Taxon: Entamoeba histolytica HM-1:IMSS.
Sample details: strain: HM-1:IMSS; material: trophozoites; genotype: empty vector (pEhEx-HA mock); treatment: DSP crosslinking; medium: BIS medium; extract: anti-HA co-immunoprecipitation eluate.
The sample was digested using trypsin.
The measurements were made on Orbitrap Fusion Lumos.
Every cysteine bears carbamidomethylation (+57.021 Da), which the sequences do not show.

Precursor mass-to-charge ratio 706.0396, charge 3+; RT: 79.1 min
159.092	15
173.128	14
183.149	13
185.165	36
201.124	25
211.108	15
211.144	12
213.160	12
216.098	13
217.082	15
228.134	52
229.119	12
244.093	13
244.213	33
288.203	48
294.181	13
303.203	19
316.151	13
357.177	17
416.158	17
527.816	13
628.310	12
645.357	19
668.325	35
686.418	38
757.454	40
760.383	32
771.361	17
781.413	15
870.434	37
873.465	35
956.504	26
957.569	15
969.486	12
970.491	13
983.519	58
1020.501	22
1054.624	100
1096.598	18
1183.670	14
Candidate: VLDYHIELIM[+15.9949]LDNLDGVK (very high)
PTMs: oxidation on M10
Molecular formula: C95H154N22O30S
Error: +2.3 ppm
Explained intensity: 35%
Protein's organism: Entamoeba histolytica
Order not fixed by the main ion series: V1-L2, D3-H5, I6-E7, N13-D15, G16-K18
Fragment assignments: 185.165 (a2) | 213.160 (b2) | 303.203 (y3) | 416.158 (int DYH) | 628.310 (b5) | 645.357 (y6) | 760.383 (y7) | 870.434 (b7) | 873.465 (y8) | 956.504 (y9-64) | 983.519 (b8) | 1020.501 (y9) | 1096.598 (b9)
Probably co-isolated: LNEPSLAGLIDIR (2+, m/z 705.90): 228.134 (b2) | 288.203 (y2) | 357.177 (b3) | 686.418 (y6) | 757.454 (y7) | 957.569 (y9) | 1054.624 (y10) | 1183.670 (y11)